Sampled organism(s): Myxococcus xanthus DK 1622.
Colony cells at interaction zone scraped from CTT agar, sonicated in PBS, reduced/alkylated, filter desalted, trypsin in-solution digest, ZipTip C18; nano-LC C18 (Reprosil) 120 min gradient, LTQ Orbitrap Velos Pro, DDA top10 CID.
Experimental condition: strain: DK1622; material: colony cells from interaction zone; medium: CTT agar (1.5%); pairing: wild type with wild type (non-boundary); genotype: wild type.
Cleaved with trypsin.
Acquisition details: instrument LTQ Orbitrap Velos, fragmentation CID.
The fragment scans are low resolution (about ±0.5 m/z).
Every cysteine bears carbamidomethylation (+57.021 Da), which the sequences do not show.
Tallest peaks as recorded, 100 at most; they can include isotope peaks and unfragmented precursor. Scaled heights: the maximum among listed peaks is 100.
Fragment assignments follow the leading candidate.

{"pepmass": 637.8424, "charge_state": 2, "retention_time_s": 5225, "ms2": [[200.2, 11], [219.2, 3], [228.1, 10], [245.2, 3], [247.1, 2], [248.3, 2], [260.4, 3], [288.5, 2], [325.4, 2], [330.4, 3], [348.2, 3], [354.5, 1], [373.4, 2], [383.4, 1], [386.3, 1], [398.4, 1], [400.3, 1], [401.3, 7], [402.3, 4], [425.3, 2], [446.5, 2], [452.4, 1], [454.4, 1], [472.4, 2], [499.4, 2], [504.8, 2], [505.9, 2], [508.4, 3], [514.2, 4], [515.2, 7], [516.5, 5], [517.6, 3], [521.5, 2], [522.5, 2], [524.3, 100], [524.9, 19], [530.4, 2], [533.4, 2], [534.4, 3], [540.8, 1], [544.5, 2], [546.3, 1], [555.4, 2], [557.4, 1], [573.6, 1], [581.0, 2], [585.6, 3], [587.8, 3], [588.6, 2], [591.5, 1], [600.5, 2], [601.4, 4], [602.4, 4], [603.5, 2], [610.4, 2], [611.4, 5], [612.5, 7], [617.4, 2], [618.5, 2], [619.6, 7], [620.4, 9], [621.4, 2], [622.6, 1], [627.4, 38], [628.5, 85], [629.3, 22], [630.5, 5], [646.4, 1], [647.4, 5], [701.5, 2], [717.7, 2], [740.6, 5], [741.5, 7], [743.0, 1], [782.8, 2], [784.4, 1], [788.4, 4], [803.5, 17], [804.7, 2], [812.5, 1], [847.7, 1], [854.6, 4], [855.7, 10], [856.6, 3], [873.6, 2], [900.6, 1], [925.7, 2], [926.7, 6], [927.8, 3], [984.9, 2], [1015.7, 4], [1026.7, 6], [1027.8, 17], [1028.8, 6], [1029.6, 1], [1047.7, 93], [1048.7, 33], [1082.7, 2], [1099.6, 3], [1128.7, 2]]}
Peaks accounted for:
* 260.4 = y2
* 803.5 = y7
* 1047.7 = y9
* 524.3 = y9(2+)
* 228.1 = b2
* 472.4 = b4
* 1015.7 = b9
* 1128.7 = b10
* 200.2 = a2
* 628.5 = precursor-H2O(2+)
* 1048.7 = y9 13C
Best hit: NLPFPM(ox)LADIK
Conf.: about even
Close rivals: NLPFPM(ox)LADLK (about even)
These differ only by I and L, which have the same mass.
Measured neutral mass: 1273.670 Da